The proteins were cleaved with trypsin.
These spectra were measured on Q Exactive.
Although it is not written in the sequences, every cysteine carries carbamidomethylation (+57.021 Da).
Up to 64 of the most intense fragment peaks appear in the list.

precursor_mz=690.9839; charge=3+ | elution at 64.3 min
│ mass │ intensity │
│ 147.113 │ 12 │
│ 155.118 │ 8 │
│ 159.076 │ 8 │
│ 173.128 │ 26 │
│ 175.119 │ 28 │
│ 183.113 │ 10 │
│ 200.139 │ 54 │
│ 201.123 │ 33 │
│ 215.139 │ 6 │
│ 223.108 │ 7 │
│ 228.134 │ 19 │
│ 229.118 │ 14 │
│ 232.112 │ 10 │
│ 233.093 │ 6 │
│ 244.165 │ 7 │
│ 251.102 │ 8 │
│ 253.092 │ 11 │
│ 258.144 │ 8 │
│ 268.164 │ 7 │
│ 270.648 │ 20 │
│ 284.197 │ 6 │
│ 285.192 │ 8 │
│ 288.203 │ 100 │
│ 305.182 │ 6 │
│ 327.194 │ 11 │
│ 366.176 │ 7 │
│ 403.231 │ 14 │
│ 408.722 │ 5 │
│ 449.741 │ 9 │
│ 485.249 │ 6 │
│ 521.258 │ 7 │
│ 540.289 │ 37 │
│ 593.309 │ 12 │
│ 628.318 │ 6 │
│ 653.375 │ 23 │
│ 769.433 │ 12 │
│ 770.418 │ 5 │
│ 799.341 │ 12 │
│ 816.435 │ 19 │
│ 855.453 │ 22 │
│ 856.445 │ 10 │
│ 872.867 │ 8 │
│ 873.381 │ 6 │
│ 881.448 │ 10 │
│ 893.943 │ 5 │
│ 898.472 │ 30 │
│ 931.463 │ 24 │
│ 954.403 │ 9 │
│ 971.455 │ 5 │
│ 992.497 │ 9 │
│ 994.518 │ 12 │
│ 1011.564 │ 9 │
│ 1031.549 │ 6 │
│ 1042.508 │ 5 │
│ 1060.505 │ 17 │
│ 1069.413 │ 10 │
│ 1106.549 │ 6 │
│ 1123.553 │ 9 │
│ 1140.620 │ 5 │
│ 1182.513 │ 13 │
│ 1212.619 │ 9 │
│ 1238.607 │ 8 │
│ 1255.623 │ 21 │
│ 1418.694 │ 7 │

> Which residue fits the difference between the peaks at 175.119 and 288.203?
The two peaks differ by 113.084; this matches leucine or isoleucine (L/I), residue mass 113.084.

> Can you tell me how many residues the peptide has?
Residue count: 17.

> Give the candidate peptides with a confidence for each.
{"NIVFSEDCNHYVSSMLR": "99%"}

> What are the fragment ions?
  175.119 y1
  200.139 a2
  228.134 b2
  288.203 y2
  593.309 y5
  799.341 y13^2+
  872.867 y14^2+
  992.497 y8
  1106.549 y9